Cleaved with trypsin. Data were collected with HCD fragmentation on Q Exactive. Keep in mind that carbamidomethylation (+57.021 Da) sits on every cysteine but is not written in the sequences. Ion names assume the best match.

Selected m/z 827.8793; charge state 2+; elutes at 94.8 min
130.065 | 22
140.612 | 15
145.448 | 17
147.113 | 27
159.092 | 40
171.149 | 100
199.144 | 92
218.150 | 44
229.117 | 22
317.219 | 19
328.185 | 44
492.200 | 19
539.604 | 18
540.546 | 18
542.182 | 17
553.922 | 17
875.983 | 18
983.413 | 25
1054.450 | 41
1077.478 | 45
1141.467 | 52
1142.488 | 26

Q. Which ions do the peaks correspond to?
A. [(147.113, "y1"), (218.150, "y2"), (317.219, "y3"), (983.413, "y8"), (1054.450, "y9"), (1141.467, "y10"), (199.144, "b2"), (328.185, "b3"), (1077.478, "y10-CH4SO"), (171.149, "a2"), (229.117, "int. VE"), (159.092, "imm W")]

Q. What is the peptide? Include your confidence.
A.
  VVEWSANM[Oxidation]M[Oxidation]EEVAK, probability 0.99

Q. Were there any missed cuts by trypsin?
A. None present.

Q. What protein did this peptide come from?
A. Ribonuclease (LOC112289602, A9TJW2), residues 332 to 345.

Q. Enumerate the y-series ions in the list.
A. y1, y2, y3, y8, y9 and y10.